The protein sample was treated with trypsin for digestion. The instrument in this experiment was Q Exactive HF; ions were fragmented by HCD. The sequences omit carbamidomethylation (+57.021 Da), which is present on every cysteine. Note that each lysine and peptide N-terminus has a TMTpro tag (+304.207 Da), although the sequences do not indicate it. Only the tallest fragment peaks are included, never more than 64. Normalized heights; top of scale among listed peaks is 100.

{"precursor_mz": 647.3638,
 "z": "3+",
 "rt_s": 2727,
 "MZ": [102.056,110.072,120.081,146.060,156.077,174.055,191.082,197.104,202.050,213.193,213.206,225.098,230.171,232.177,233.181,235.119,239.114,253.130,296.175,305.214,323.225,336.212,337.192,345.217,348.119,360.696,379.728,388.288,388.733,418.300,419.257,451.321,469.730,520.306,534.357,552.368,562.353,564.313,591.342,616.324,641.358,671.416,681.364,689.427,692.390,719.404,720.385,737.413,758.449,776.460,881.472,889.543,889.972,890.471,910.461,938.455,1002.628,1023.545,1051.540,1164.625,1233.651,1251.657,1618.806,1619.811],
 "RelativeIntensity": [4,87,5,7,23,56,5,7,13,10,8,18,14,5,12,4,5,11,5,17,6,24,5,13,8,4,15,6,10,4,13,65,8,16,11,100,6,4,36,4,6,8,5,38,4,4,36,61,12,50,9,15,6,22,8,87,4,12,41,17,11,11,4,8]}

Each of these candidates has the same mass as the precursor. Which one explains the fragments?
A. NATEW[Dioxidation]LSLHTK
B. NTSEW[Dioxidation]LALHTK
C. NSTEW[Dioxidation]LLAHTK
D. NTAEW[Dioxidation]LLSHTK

(D)
Number of matched b and y ions: 12 for A, 7 for B, 6 for C and 16 for D.

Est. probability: 90%
Marked peaks: 451.321 y1, 552.368 y2, 689.427 y3, 345.217 y3(2+), 776.460 y4, 388.733 y4(2+), 889.543 y5, 1002.628 y6, 419.257 b1, 520.306 b2, 591.342 b3, 720.385 b4, 938.455 b5, 1051.540 b6, 1164.625 b7, 1251.657 b8, 534.357 y2-H2O, 671.416 y3-H2O, 336.212 y3-H2O(2+), 758.449 y4-H2O, 379.728 y4-H2O(2+), 1233.651 b8-H2O, 692.390 a4, 910.461 a5, 1023.545 a6, 641.358 precursor-H2O(3+), 197.104 internal SH-CO, 225.098 internal SH, 239.114 internal HT, 348.119 internal EW[Dioxidation], 102.056 imm(E), 110.072 imm(H), 305.214 intact tag